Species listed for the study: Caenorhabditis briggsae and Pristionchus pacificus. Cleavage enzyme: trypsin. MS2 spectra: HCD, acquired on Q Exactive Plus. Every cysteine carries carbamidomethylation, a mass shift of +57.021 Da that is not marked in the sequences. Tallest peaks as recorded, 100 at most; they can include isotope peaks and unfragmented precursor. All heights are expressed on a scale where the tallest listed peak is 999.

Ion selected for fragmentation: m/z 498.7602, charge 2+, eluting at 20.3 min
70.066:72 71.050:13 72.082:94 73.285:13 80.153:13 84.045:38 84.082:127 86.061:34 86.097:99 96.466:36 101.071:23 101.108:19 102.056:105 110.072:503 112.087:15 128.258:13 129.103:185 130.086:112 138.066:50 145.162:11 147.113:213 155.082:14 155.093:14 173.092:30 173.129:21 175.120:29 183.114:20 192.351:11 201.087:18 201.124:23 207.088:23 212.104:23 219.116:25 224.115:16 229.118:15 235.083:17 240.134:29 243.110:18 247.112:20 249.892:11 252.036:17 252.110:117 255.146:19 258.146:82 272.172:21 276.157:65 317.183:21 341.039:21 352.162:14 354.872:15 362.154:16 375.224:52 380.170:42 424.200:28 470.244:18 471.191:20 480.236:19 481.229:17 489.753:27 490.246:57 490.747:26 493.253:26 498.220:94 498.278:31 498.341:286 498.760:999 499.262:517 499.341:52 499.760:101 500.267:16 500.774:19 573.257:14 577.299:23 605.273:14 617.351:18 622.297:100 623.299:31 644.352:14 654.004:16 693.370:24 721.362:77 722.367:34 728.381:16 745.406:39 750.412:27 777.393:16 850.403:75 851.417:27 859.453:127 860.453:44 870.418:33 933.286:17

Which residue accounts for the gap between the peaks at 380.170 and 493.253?
The spacing comes out at 113.083. That corresponds to leucine or isoleucine (L/I), residue mass 113.084.

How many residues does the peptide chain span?
It has 8 residues.

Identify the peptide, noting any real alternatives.
HNQLEVEK (prob. 0.99)

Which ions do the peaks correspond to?
498.760 [prec++], 499.262 [prec++ M+1], 110.072 [immonium H], 147.113 [y1], 129.103 [y1-H2O], 859.453 [y7], 84.082 [immonium K-NH3], 252.110 [b2], 130.086 [y1-NH3], 102.056 [immonium E], 499.760 [prec++ M+2], 622.297 [b5], 86.097 [immonium L/I], 72.082 [immonium V], 258.146 [y2-H2O], 721.362 [b6], 850.403 [b7], 276.157 [y2], 490.246 [prec-NH3++], 375.224 [y3], 860.453 [y7 M+1], 380.170 [b3], 745.406 [y6], 84.045 [immonium E-H2O], 722.367 [b6 M+1], 623.299 [b5 M+1], 489.753 [prec-H2O++], 490.747 [prec-NH3++ M+1], 493.253 [b4], 693.370 [a6], 201.124 [internal EV-CO], 101.071 [immonium Q], 101.108 [immonium K], 617.351 [y5], 243.110 [internal NQ], 235.083 [b2-NH3], 728.381 [y6-NH3], 224.115 [a2], 362.154 [b3-H2O], 229.118 [internal EV], 605.273 [b5-NH3]

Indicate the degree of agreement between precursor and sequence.
By calculation the m/z is 498.7591, which means an error of +2.2 ppm.

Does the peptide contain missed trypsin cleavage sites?
There are none.

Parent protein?
Glutathione S-transferase (WBGene00094744, A0A2A6BUC9, Pristionchus pacificus), residues 172 to 179.

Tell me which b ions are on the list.
b2, b3, b4, b5, b6 and b7.